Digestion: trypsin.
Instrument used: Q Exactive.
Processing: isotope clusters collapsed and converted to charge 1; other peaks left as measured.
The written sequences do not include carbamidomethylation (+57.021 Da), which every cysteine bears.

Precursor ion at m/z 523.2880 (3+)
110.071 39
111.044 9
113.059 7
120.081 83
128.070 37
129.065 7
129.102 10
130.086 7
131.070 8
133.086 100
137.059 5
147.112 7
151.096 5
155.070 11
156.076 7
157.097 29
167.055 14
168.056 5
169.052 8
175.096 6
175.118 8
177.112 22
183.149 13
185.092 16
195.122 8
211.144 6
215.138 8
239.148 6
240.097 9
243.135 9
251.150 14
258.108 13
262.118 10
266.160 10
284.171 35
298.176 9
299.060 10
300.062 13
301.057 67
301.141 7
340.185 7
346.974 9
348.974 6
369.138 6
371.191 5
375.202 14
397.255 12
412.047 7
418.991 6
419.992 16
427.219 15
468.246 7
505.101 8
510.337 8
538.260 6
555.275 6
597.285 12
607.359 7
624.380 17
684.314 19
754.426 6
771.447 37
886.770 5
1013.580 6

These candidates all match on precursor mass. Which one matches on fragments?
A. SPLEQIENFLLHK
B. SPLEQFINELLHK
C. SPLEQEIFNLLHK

Option C, SPLEQEIFNLLHK.

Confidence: 99%
Labelled peaks:
* 147.11 = y1
* 284.17 = y2
* 397.26 = y3
* 510.34 = y4
* 624.38 = y5
* 771.45 = y6
* 1013.58 = y8
* 185.09 = b2
* 298.18 = b3
* 427.22 = b4
* 555.28 = b5
* 684.31 = b6
* 129.10 = y1-H2O
* 130.09 = y1-NH3
* 266.16 = y2-H2O
* 607.36 = y5-NH3
* 754.43 = y6-NH3
* 157.10 = a2
* 340.19 = int. PLE
* 371.19 = int. LEQ
* 375.20 = int. IFN
* 468.25 = int. PLEQ
* 597.29 = int. PLEQE
* 110.07 = Imm-H
* 120.08 = Imm-F